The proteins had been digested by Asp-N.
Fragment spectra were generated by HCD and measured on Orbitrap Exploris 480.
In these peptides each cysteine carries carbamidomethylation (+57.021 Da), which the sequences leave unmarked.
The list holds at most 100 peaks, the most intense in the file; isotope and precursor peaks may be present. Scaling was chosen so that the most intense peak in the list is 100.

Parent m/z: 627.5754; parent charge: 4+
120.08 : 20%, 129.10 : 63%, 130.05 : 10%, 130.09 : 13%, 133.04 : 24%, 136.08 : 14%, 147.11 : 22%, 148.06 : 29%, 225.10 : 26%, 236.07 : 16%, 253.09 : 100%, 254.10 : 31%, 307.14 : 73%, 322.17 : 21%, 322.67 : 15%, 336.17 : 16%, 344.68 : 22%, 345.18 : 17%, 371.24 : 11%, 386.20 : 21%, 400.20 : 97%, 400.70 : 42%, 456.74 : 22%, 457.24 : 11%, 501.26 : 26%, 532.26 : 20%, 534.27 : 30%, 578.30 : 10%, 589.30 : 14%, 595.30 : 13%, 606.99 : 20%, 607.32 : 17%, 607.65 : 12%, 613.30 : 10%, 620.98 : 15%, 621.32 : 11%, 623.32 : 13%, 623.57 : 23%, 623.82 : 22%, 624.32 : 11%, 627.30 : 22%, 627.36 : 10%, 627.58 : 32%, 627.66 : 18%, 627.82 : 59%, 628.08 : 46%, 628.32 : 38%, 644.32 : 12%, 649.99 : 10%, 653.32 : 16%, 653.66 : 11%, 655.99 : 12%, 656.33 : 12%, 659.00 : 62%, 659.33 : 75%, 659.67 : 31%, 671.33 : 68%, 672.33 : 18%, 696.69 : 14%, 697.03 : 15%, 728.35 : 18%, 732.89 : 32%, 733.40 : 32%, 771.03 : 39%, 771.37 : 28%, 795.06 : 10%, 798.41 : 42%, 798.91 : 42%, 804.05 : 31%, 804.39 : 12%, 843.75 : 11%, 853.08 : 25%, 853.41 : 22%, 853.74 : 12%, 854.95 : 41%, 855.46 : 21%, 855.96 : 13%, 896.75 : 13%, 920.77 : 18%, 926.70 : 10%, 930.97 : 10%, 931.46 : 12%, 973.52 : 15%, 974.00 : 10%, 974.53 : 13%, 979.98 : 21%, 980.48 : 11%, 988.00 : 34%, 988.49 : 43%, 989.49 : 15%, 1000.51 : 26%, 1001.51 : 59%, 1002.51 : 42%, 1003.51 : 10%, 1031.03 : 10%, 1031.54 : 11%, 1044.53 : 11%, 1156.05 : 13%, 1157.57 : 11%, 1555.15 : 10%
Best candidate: DRVYHQLMGHRPQLENLLCK (prob. 99%)
Share of listed intensity explained: 49%; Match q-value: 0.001; Termini: one end was not made by the enzyme; Order not fixed by the main ion series: D1-Y4, G9-E15
Ion assignments: 129.10 (y1-H2O), 130.09 (y1-NH3), 133.04 (imm C(cam)), 136.08 (imm Y), 147.11 (y1), 307.14 (y2), 336.17 (b5++), 400.20 (b6++), 400.70 (b6++ iso1), 456.74 (b7++), 457.24 (b7++ iso1), 534.27 (b4), 620.98 (b15+++), 621.32 (b15+++ iso1), 623.32 (prec-NH3++++), 623.57 (prec-NH3++++ iso1), 623.82 (prec-NH3++++ iso2), 627.58 (prec++++), 653.32 (b5-H2O), 659.00 (b16+++), 659.33 (b16+++ iso1), 659.67 (b16+++ iso2), 671.33 (b5), 672.33 (b5 iso1), 696.69 (b17+++), 697.03 (b17+++ iso1), 732.89 (y12++), 733.40 (y12++ iso1), 798.41 (y13++), 798.91 (y13++ iso1), 854.95 (y14++), 855.46 (y14++ iso1), 855.96 (y14++ iso2), 930.97 (b15++), 988.00 (b16++), 988.49 (b16++ iso1), 1000.51 (y8-NH3), 1044.53 (b17++)